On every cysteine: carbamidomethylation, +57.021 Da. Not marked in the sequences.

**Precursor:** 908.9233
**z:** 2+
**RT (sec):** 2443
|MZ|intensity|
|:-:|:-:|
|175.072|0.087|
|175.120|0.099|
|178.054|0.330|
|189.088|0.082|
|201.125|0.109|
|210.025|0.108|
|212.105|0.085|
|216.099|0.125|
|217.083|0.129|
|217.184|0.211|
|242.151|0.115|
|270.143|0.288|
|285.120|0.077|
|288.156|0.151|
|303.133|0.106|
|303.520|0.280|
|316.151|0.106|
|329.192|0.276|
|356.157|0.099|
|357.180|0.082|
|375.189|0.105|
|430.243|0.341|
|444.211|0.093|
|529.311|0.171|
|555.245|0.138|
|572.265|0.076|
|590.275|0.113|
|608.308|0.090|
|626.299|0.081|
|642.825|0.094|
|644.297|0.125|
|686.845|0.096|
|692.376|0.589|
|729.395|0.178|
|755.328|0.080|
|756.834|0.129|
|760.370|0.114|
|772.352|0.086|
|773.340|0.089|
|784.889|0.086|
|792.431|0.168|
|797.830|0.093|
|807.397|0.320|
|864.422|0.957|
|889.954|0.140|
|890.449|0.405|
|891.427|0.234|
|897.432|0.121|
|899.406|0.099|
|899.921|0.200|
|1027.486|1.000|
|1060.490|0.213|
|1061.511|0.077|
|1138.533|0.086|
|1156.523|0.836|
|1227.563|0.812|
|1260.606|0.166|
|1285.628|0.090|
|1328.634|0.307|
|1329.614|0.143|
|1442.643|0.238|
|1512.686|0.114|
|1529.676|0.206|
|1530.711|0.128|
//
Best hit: SSISNTAEYGDYVTGPR
Confidence: confident, 99%
Mods: none
Elemental formula: C77H117N21O30
Monoisotopic mass: 1815.8275 Da
Precursor mass error: +2.5 ppm
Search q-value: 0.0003
Protein match: Ketol-acid reductoisomerase (NADP(+)) (ilvC, A0ABT6TK08)
Measured neutral mass: 1815.832 Da
Order not fixed by the main ion series: G15-P16
Ions assigned: y9 1027.486 | y8 864.422 | y10 1156.523 | y11 1227.563 | y6 692.376 | y4 430.243 | y7 807.397 | y12 1328.634 | b3-H2O 270.143 | y3 329.192 | y13 1442.643 | y14 1529.676 | p-H2O++ 899.921 | y5 529.311 | b3 288.156 | y14-NH3++ 756.834 | b7-NH3 644.297 | int. NT 216.099 | y14-NH3 1512.686 | b6 590.275 | int. SI 201.125 | int. SNT 303.133 | b4 375.189 | y1 175.120 | b8-NH3 773.340 | b2 175.072 | b8-H2O 772.352 | y10-H2O 1138.533 | b4-H2O 357.180 | int. SNT-H2O 285.120 | b6-H2O 572.265

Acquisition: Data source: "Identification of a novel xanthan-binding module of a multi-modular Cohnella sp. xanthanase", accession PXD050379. Taxon: Cohnella sp. A xanthan-degrading Cohnella sp. isolate from spoiled food thickener was grown on LB, glucose mineral medium or xanthan mineral medium. Culture supernatant secretomes (three biological replicates per medium) were compared by label-free proteomics to find xanthan-induced enzymes, leading to the xanthanase CspXan9 and its novel CBM66 xanthan-binding module. The sample: strain: 56 VKM B-36720; genome: JAZDQE000000000; material: culture supernatant (secretome); extract: in-gel tryptic digest. Digestion of the proteins employed trypsin. Instrument: Q Exactive HF (fragmentation by HCD).